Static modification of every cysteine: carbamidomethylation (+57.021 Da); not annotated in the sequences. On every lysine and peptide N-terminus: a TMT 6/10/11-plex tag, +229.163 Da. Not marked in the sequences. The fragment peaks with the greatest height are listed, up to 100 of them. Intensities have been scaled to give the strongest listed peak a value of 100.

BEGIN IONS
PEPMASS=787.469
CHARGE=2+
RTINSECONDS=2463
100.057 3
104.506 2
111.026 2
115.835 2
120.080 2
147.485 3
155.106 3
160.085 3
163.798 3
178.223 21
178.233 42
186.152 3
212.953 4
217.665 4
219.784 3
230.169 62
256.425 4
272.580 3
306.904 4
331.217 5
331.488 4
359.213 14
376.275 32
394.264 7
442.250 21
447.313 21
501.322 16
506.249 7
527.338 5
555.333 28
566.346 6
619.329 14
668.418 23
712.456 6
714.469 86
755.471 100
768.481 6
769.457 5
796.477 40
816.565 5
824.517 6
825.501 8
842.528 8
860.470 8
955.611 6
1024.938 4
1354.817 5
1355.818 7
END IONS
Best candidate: EM[Oxidation]IIQPGIAK
Certainty: 99%
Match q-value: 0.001
Measured neutral mass: 1572.923 Da
Order taken from the database: P6-I8
Fragment ions:
230.169,intact tag
331.217,a1
359.213,b1
376.275,y1
442.250,b2-64
447.313,y2
506.249,b2
555.333,b3-64
619.329,b3
668.418,b4-64
714.469,y5
755.471,parent-64^2
796.477,b5-64
825.501,y6-17
842.528,y6
860.470,b5
955.611,y7

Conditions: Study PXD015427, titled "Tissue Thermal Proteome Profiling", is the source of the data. Sample species: Rattus norvegicus. Heated tissue or blood lysates processed with modified SP3, trypsin digestion, TMT10 labelling; shotgun LC-MS/MS on Q Exactive and Orbitrap Fusion Lumos. Cleaved with trypsin. Precursors were fragmented using HCD.